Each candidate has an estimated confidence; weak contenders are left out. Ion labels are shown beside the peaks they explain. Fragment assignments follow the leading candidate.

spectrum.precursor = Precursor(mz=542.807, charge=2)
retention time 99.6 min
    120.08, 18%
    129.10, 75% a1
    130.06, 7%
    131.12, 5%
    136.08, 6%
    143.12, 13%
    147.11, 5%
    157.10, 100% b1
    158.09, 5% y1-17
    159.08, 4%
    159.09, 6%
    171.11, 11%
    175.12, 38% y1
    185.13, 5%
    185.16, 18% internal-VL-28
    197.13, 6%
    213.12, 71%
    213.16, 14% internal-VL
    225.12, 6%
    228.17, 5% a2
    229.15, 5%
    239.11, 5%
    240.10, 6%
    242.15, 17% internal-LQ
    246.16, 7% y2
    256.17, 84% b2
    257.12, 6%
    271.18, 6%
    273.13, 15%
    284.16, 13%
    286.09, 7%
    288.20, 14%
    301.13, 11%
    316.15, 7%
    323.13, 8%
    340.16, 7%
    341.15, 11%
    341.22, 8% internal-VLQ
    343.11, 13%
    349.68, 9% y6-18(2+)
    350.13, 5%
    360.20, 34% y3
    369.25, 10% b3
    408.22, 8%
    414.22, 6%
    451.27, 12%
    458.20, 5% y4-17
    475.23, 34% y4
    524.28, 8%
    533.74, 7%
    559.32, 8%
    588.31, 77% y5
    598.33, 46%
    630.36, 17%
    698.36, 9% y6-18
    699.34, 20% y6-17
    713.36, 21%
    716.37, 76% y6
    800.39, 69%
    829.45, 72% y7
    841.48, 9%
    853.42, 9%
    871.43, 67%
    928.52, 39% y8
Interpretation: [+43.0058]-IVLQIDNAR
Confidence: 90%
Not ruled out: n/a
Modifications: carbamylation on the N-terminus
Theoretical neutral mass: 1083.6037 Da
Explained intensity: 56%
Neutral mass: 1083.599 Da
Order not shown by the fragments: none

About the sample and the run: This sample is of Homo sapiens origin. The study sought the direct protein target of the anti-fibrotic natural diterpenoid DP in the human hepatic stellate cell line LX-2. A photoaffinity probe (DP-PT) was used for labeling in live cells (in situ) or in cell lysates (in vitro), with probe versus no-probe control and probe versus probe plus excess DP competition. Experimental condition: strain: LX-2; material: hepatic stellate cells (live-cell labeling); comparison: 20 µM DP-PT probe versus 20 µM DP-PT probe plus 100 µM DP. The protease used was trypsin. Acquisition: HCD on Q Exactive.